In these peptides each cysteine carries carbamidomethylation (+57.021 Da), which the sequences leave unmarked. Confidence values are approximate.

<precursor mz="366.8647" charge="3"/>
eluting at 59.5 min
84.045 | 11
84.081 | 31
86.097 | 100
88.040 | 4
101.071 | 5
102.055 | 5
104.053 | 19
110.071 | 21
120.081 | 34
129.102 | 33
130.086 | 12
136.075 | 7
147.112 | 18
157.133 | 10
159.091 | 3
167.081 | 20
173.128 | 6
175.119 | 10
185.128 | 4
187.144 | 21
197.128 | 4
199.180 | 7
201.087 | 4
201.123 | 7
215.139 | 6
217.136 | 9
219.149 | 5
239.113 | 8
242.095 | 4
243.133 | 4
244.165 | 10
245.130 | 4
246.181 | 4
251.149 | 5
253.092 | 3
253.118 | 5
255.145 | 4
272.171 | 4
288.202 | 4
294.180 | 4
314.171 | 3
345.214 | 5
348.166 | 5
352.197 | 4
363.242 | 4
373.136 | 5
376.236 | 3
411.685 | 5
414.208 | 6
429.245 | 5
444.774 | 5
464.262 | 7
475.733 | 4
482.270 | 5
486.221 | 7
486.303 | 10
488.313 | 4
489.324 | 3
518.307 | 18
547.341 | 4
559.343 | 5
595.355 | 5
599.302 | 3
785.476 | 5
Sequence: QMMLIHTPK - firm, 99%
PTMs: none; Matched intensity: 50%; Neutral mass: 1097.572 Da; Stretches of unproven order: Q1-L4
Fragment ions: 147.112 -> y1 +K | 244.165 -> y2 +P | 345.214 -> y3 +T | 482.270 -> y4 +H | 595.355 -> y5 +I | 129.102 -> y1-H2O | 130.086 -> y1-NH3 | 464.262 -> y4-H2O | 242.095 -> b2-H2O | 373.136 -> b3-H2O | 486.221 -> b4-H2O | 599.302 -> b5-H2O | 101.071 -> a1 | 352.197 -> IHT internal | 84.045 -> imm. Q-NH3 | 84.081 -> imm. K-NH3 | 86.097 -> imm. L/I | 104.053 -> imm. M | 110.071 -> imm. H

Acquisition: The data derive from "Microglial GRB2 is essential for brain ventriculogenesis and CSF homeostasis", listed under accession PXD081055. Origin (species): Mus musculus. Conditions of this sample: material: whole brain; genotype: wild type (Grb2 fl/fl control). Proteins were cut into peptides with trypsin. How were the spectra acquired? On Q Exactive Plus, using HCD.